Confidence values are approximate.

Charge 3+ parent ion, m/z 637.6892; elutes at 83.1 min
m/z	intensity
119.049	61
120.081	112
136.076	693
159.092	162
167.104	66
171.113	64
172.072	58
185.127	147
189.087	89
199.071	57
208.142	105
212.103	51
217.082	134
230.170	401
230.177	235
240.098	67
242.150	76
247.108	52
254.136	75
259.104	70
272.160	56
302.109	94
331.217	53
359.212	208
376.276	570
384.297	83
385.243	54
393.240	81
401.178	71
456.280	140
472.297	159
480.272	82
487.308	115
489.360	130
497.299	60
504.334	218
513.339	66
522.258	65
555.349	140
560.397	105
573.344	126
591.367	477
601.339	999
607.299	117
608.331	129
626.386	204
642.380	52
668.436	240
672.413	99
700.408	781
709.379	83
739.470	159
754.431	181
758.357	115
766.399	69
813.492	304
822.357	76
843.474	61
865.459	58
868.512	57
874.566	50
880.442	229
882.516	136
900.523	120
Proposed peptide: [TMT6plex]-ELEVLSEQYSQK[TMT6plex] (0.99)
PTMs: a TMT 6/10/11-plex tag on the N-terminus and a TMT 6/10/11-plex tag on K12; Elemental formula: C79[13C]8H141N17[15N]2O28; Calculated monoisotopic mass: 1910.0403 Da; Mass error: +2.9 ppm; Intensity explained: 58%; Source protein: Myosin phosphatase Rho-interacting protein (MPRIP, Q6WCQ1); Species: Homo sapiens; Measured neutral mass: 1910.046 Da
Assigned peaks: imm. Y (136.08) | internal SE-CO (189.09) | internal SE-H2O (199.07) | internal SE (217.08) | whole tag (230.17) | a1 (331.22) | b1 (359.21) | y1 (376.28) | b2 (472.30) | y2-NH3 (487.31) | y2 (504.33) | a3 (573.34) | y3 (591.37) | b3 (601.34) | a4 (672.41) | b4 (700.41) | y4 (754.43) | b5 (813.49) | y5-NH3 (865.46) | b6-H2O (882.52) | b6 (900.52)

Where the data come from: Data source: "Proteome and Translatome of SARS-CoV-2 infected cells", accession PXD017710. Material from Homo sapiens was analysed. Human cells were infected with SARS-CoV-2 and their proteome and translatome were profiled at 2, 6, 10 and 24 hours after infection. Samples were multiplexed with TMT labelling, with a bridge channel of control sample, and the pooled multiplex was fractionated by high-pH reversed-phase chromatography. Recorded for this sample: run type: fraction series; material: cells; fraction: 3. Protein cleavage by trypsin. Instrument: Q Exactive HF; fragmentation: HCD.